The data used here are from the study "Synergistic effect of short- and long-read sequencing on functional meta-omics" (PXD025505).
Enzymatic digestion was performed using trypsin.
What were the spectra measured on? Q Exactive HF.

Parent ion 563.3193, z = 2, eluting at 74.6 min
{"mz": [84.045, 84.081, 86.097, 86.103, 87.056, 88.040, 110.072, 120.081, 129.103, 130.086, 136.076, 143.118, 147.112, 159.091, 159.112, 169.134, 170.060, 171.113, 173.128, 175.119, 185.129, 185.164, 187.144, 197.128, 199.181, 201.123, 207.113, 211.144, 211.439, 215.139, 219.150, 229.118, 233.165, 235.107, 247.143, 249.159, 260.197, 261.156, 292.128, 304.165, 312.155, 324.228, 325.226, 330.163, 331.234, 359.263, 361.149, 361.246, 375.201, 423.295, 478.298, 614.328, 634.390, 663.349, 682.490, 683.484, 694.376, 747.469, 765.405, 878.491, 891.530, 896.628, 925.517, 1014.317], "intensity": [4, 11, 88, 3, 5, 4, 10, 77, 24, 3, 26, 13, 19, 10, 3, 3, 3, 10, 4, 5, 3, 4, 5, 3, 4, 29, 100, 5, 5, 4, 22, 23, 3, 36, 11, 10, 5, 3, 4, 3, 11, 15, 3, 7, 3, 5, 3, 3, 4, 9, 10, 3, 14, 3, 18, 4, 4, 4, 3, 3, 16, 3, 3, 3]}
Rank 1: SFGSIGVFAIK (99%)
Formula: C54H84N12O14; Theoretical neutral mass: 1124.6230 Da; Matched intensity: 68%; Precursor neutral mass: 1124.624 Da; Order not fixed by the main ion series: S1-F2, G6-V7
Peaks accounted for: 147.112 is y1; 260.197 is y2; 331.234 is y3; 478.298 is y4; 634.390 is y6; 747.469 is y7; 891.530 is y9; 235.107 is b2; 292.128 is b3; 129.103 is y1-H2O; 130.086 is y1-NH3; 361.149 is b4-H2O; 207.113 is a2; 143.118 is int(IG-CO); 171.113 is int(IG); 173.128 is int(SI-CO); 185.129 is int(AI); 201.123 is int(SI); 219.150 is int(VF-CO); 247.143 is int(VF); 304.165 is int(GVF); 375.201 is int(GVFA); 84.081 is imm(K-NH3); 86.097 is imm(L/I); 120.081 is imm(F)